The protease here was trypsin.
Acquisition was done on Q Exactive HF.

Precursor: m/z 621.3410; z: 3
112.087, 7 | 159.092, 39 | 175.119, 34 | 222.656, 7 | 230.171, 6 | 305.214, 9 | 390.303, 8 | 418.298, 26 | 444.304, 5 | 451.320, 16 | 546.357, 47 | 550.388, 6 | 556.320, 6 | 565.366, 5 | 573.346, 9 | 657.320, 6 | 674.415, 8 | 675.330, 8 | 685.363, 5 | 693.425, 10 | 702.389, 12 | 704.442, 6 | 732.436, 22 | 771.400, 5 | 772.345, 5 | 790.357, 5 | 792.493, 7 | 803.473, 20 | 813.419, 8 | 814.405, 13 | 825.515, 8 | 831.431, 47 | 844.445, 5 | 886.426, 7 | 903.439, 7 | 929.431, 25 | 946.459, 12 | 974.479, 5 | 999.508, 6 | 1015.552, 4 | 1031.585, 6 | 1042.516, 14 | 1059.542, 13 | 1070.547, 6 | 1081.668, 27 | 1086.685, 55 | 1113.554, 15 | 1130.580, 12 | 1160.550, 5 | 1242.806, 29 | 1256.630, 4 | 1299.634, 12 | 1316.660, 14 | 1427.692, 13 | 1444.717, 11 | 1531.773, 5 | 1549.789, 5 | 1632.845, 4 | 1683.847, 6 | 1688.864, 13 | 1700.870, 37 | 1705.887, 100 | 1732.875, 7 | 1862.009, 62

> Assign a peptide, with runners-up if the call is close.
(tmtpro)-LQWAIDEEELRR - 99%

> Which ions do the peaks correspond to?
112.087 → immonium R-NH3
159.092 → immonium W
175.119 → y1
222.656 → y3 2+
305.214 → whole tag
390.303 → a1
418.298 → b1
444.304 → y3
546.357 → b2
556.320 → y4-NH3
573.346 → y4
685.363 → y5-NH3
702.389 → y5
704.442 → a3
732.436 → b3
803.473 → b4
813.419 → y6-H2O
814.405 → y6-NH3
831.431 → y6
844.445 → b11 2+
929.431 → y7-NH3
946.459 → y7
1031.585 → b6
1042.516 → y8-NH3
1059.542 → y8
1113.554 → y9-NH3
1130.580 → y9
1299.634 → y10-NH3
1316.660 → y10
1427.692 → y11-NH3
1444.717 → y11
1862.009 → prec

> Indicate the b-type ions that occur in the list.
b1, b2, b3, b4, b6 and b11.

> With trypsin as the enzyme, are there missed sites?
The count is 1, after R11.